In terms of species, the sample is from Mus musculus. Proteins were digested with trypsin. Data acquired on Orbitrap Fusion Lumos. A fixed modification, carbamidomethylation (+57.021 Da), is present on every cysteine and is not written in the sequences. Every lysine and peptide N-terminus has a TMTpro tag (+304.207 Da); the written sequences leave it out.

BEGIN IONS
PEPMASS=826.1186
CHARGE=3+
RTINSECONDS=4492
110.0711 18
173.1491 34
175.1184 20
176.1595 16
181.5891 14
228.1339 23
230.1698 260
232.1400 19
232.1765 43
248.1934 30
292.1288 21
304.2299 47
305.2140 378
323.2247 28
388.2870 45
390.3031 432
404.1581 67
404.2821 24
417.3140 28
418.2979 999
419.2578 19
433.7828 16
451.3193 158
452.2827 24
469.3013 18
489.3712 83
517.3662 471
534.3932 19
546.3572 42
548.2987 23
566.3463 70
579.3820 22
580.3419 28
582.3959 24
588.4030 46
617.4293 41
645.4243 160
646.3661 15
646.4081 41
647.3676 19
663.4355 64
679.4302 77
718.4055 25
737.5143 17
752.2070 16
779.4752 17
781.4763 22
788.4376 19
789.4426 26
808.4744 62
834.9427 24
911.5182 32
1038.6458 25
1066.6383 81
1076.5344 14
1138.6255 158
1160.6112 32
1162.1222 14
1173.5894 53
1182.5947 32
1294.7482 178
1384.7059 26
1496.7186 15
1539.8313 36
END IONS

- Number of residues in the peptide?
  13 residues long.

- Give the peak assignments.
  451.3193 is y1 +K; 566.3463 is y2 +D; 679.4302 is y3 +L; 808.4744 is y4 +E; 1182.5947 is y7 +MNE; 737.5143 is b1 +K; 433.7828 is b2^2 +E; 469.3013 is b3^2 +A; 1066.6383 is b4 +E; 1294.7482 is b6 +LD; 1539.8313 is b8 +MN; 834.9427 is b9^2 +E; 1038.6458 is a4; 305.2140 is intact tag

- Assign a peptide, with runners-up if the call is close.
  KEAELDMNEELDK (99%)
Probably mixed in: NEVAALTAAGK (2+, m/z 827.00): 548.2987 is b2; 579.3820 is y3; 647.3676 is b3; 718.4055 is b4; 789.4426 is b5